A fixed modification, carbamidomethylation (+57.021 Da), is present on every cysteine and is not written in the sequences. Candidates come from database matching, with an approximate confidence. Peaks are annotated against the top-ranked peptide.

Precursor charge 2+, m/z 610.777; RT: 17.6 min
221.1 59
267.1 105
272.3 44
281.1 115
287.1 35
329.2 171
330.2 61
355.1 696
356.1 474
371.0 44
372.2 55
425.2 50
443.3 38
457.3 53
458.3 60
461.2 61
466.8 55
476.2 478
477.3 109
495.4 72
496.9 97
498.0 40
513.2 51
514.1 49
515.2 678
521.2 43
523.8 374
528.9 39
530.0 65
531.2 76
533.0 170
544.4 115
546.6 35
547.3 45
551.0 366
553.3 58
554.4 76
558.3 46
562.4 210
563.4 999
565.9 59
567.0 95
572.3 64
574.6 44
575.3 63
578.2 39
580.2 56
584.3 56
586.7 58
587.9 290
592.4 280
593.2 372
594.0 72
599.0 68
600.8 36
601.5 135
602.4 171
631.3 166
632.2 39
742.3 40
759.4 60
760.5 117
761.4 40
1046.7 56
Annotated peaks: y2 +PR = 272.3 | y3 +G = 329.2 | y4 +K = 457.3 | y5 +S = 544.4 | y6 +S = 631.3 | y7 +Q[Deamidated] = 760.5 | b6 = 461.2 | b6-18 = 443.3 | b7-18 = 572.3 | y11^2 or b12^2 = 523.8 | y6 13C = 632.2 | y7 13C = 761.4
Candidate: SSGGGDQ[Deamidated]SSKGPR, confident, 99%
Mods: deamidation on Q7
Explained intensity: 14%
Bonds covered: 6 of 12
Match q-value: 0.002
Protein: Keratin, type I cytoskeletal 10 (Krt10, P02535)
Location: 557-569
Species: Mus musculus
Measured neutral mass: 1219.539 Da

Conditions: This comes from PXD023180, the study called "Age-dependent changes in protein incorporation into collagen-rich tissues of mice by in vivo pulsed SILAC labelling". Species of origin: Mus musculus. Sample details: treatment: pulsed SILAC heavy lysine diet. Peptides were produced with trypsin as the protease. MS2 fragmentation method: CID. MS2 resolution: low (0.5 m/z tolerance).